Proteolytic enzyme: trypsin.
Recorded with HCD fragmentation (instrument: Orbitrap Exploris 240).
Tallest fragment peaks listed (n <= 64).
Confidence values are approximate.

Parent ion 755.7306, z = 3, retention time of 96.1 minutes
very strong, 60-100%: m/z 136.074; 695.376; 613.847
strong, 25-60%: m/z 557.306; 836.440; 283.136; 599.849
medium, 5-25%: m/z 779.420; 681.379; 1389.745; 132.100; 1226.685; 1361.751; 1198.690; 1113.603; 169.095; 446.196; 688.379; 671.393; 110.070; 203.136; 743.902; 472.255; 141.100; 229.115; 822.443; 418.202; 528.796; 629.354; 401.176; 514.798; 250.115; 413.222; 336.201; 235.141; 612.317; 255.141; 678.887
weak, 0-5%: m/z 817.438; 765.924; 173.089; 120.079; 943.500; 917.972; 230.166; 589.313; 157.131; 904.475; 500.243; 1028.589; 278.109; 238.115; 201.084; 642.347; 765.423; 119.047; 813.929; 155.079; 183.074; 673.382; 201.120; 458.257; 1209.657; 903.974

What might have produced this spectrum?
[TMT6plex]-GRLDSGQLGLYPANYVEAI (high)

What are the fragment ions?
- 132.100: y1
- 203.136: y2
- 671.393: b4
- 336.201: b4++
- 943.500: b7
- 472.255: b7++
- 528.796: b8++
- 1113.603: b9
- 557.306: b9++
- 1226.685: b10
- 613.847: b10++
- 1389.745: b11
- 695.376: b11++
- 743.902: b12++
- 779.420: b13++
- 836.440: b14++
- 917.972: b15++
- 1209.657: b10-NH3
- 1198.690: a10
- 1361.751: a11
- 141.100: int(PA-CO)
- 169.095: int(PA)
- 173.089: int(EA-CO)
- 183.074: int(EA-H2O)
- 201.084: int(EA)
- 201.120: int(LD-CO)
- 229.115: int(LD)
- 250.115: int(NY-CO)
- 278.109: int(NY)
- 283.136: int(PAN)
- 446.196: int(YPAN)
- 136.074: immonium Y
- 230.166: cleaved tag

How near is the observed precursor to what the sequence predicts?
Calculated m/z 755.7407 implies an error of -13.4 ppm.

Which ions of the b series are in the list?
b4, b7, b8, b9, b10, b11, b12, b13, b14 and b15.

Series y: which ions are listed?
y1 and y2.